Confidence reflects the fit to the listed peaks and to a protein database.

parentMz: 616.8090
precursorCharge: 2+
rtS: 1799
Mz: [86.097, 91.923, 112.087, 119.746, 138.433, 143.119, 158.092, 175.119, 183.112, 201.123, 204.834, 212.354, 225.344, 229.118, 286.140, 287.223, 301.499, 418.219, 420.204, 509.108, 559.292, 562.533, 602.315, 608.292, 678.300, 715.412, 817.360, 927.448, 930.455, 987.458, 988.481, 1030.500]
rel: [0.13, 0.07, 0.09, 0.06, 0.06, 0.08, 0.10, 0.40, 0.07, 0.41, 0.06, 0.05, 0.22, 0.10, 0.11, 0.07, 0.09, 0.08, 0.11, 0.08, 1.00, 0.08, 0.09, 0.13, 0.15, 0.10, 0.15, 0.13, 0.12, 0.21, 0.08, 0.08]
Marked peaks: {"immonium L/I": 86.097, "immonium R-NH3": 112.087, "y1-NH3": 158.092, "y1": 175.119, "a2": 201.123, "b2": 229.118, "b3": 286.140, "y3": 420.204, "y9++": 559.292, "precursor-NH3++": 608.292, "y6-NH3": 817.360, "b8": 927.448, "y7-NH3": 930.455, "y8-NH3": 987.458}
Putative peptide: DLGLREENMR
Confidence in the match: secure
Alternatives: n/a
Formula: C49H85N17O18S | Backbone bonds with an ion: 6 of 9

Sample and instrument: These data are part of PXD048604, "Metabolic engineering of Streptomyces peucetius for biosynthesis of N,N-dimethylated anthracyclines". Material from Streptomyces peucetius subsp. caesius was analysed. Proteins were proteolysed with trypsin. The instrument was Q Exactive HF, and the fragmentation method was HCD.